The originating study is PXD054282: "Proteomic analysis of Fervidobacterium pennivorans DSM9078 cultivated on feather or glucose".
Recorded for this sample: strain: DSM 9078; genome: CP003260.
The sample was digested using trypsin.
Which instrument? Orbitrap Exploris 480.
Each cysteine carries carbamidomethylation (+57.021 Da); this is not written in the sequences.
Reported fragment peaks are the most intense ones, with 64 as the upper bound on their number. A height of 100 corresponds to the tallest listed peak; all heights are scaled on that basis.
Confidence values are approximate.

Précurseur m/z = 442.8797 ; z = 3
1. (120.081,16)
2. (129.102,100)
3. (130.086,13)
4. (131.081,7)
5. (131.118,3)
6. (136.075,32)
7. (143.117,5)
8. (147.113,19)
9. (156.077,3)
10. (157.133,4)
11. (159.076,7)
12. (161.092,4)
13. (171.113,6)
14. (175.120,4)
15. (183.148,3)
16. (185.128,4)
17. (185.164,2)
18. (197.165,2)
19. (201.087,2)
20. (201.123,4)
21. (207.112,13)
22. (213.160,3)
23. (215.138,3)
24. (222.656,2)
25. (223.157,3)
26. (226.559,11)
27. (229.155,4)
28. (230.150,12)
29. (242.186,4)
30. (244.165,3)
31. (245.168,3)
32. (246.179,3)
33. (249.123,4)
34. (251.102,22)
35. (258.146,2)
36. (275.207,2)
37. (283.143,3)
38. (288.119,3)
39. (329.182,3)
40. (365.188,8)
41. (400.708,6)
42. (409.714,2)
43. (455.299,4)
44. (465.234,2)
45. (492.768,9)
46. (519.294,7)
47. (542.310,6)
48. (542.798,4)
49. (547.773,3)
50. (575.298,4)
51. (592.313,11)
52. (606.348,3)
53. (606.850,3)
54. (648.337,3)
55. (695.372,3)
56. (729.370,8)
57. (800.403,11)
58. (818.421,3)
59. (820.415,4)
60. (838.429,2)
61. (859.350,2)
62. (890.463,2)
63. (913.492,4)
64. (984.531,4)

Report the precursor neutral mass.
Computed: 1325.617 Da. Method: (m/z − 1.00728) × 3.

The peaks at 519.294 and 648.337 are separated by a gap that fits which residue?
The spacing of 129.043 matches glutamate (E), whose residue mass is 129.043.

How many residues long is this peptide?
It contains 11 residues.

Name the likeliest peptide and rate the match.
DYSAELEPM[Oxidation]KK (confidence 0.99)

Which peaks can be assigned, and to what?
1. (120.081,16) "unassigned"
2. (129.102,100) "y(1)-18"
3. (130.086,13) "y(1)-17"
4. (131.081,7) "unassigned"
5. (131.118,3) "unassigned"
6. (136.075,32) "Y immonium"
7. (143.117,5) "unassigned"
8. (147.113,19) "y(1)"
9. (156.077,3) "unassigned"
10. (157.133,4) "unassigned"
11. (159.076,7) "unassigned"
12. (161.092,4) "unassigned"
13. (171.113,6) "unassigned"
14. (175.120,4) "unassigned"
15. (183.148,3) "unassigned"
16. (185.128,4) "unassigned"
17. (185.164,2) "unassigned"
18. (197.165,2) "unassigned"
19. (201.087,2) "unassigned"
20. (201.123,4) "unassigned"
21. (207.112,13) "unassigned"
22. (213.160,3) "unassigned"
23. (215.138,3) "unassigned"
24. (222.656,2) "unassigned"
25. (223.157,3) "unassigned"
26. (226.559,11) "unassigned"
27. (229.155,4) "unassigned"
28. (230.150,12) "unassigned"
29. (242.186,4) "unassigned"
30. (244.165,3) "unassigned"
31. (245.168,3) "unassigned"
32. (246.179,3) "unassigned"
33. (249.123,4) "unassigned"
34. (251.102,22) "a(2)"
35. (258.146,2) "unassigned"
36. (275.207,2) "y(2)"
37. (283.143,3) "unassigned"
38. (288.119,3) "int SAE"
39. (329.182,3) "unassigned"
40. (365.188,8) "unassigned"
41. (400.708,6) "unassigned"
42. (409.714,2) "unassigned"
43. (455.299,4) "y(4)-64"
44. (465.234,2) "unassigned"
45. (492.768,9) "unassigned"
46. (519.294,7) "y(4)"
47. (542.310,6) "unassigned"
48. (542.798,4) "unassigned"
49. (547.773,3) "unassigned"
50. (575.298,4) "unassigned"
51. (592.313,11) "unassigned"
52. (606.348,3) "unassigned"
53. (606.850,3) "unassigned"
54. (648.337,3) "y(5)"
55. (695.372,3) "unassigned"
56. (729.370,8) "unassigned"
57. (800.403,11) "unassigned"
58. (818.421,3) "unassigned"
59. (820.415,4) "unassigned"
60. (838.429,2) "unassigned"
61. (859.350,2) "unassigned"
62. (890.463,2) "y(7)"
63. (913.492,4) "unassigned"
64. (984.531,4) "unassigned"
Likely interfering peptide: LKVAIAHGMASVK/3 at m/z 442.26, with b(2) 242.186, y(2) 246.179, y(6) 592.313, y(7) 729.370, y(8) 800.403, y(9) 913.492, y(10) 984.531